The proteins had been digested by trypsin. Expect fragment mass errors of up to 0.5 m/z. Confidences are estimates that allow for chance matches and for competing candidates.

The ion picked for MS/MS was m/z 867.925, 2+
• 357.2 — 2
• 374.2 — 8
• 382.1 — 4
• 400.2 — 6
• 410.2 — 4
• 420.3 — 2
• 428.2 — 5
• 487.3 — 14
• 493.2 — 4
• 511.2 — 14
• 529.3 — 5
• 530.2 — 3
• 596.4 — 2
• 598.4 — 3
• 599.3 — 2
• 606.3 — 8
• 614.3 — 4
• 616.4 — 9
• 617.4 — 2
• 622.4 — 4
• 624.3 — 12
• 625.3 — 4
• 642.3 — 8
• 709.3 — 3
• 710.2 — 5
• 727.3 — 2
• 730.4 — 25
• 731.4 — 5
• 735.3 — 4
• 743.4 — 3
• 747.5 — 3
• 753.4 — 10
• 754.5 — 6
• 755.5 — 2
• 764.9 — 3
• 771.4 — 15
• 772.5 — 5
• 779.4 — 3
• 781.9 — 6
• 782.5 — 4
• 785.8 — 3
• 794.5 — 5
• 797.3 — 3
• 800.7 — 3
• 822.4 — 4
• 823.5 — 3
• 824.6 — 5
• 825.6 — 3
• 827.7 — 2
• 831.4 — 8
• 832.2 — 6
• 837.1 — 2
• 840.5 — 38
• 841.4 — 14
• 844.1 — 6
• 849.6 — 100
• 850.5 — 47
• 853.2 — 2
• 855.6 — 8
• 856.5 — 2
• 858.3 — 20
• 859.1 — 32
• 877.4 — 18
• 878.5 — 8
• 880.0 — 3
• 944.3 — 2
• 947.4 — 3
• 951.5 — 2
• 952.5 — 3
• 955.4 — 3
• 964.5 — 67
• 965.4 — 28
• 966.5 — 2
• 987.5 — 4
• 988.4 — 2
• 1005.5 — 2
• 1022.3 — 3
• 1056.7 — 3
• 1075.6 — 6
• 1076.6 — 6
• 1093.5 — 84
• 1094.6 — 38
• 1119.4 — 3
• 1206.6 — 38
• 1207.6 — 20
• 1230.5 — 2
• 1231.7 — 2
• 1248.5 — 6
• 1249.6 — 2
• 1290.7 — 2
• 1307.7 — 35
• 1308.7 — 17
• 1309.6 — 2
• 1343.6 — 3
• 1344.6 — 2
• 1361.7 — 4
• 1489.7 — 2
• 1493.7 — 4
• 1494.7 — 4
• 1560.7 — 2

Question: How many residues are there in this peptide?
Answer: Number of residues: 15.

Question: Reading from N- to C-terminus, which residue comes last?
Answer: Arginine, R.

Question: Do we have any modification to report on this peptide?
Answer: No, there is none to report.

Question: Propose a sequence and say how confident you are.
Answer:
  PGSWTIESFNELQAR (prob. 99%)

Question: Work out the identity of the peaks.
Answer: 357.2 y3-NH3 | 374.2 y3 | 400.2 a4 | 410.2 b4-H2O | 428.2 b4 | 487.3 y4 | 511.2 b5-H2O | 529.3 b5 | 598.4 y5-H2O | 614.3 a6 | 616.4 y5 | 617.4 y5 13C | 624.3 b6-H2O | 642.3 b6 | 730.4 y6 | 731.4 y6 13C | 743.4 a7 | 753.4 b7-H2O | 754.5 b7-H2O 13C | 771.4 b7 | 772.5 b7 13C | 858.3 b8 | 859.1 parent-H2O++ | 877.4 y7 | 878.5 y7 13C | 947.4 y8-NH3 | 964.5 y8 | 965.4 y8 13C | 987.5 b9-H2O | 988.4 b9-H2O 13C | 1005.5 b9 | 1075.6 y9-H2O | 1076.6 y9-NH3 | 1093.5 y9 | 1094.6 y9 13C | 1119.4 b10 | 1206.6 y10 | 1207.6 y10 13C | 1230.5 b11-H2O | 1248.5 b11 | 1249.6 b11 13C | 1290.7 y11-NH3 | 1307.7 y11 | 1308.7 y11 13C | 1343.6 b12-H2O | 1361.7 b12 | 1489.7 b13 | 1493.7 y12 | 1494.7 y12 13C | 1560.7 b14

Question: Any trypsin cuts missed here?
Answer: Zero missed sites.

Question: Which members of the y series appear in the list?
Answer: y3, y4, y5, y6, y7, y8, y9, y10, y11 and y12.

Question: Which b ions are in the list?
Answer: b4, b5, b6, b7, b8, b9, b10, b11, b12, b13 and b14.